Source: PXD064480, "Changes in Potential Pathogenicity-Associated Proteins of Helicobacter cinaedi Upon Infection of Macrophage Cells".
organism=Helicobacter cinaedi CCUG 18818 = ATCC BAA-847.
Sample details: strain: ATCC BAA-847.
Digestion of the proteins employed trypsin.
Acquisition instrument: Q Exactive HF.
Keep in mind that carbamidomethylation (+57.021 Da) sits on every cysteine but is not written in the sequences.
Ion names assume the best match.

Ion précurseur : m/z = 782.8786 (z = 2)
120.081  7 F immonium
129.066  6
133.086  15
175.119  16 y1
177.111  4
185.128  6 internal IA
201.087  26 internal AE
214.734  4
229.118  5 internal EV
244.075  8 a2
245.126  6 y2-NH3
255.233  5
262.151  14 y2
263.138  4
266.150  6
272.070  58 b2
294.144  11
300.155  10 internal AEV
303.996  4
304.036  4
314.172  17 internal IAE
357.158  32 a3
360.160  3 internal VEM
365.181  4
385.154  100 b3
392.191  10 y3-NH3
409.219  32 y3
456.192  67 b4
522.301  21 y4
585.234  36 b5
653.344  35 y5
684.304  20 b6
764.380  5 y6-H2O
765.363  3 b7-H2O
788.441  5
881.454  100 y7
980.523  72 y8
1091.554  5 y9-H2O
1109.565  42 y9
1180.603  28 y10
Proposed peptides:
1. (-17.03)-QCIAEVVEMIFSR (high)
Modified residues: cyclisation to pyroglutamate on the N-terminus; Elemental formula: C68H109N17O21S2; Calculated monoisotopic mass: 1563.7425 Da; Intensity explained: 92%; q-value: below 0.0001; Protein match: 5'-nucleotidase SurE (surE, A0AAI8MLN5); Protein positions: 144-156; Protein's organism: Helicobacter cinaedi; Observed mass: 1563.743 Da; Stretches of unproven order: Q1-C2, V7-E8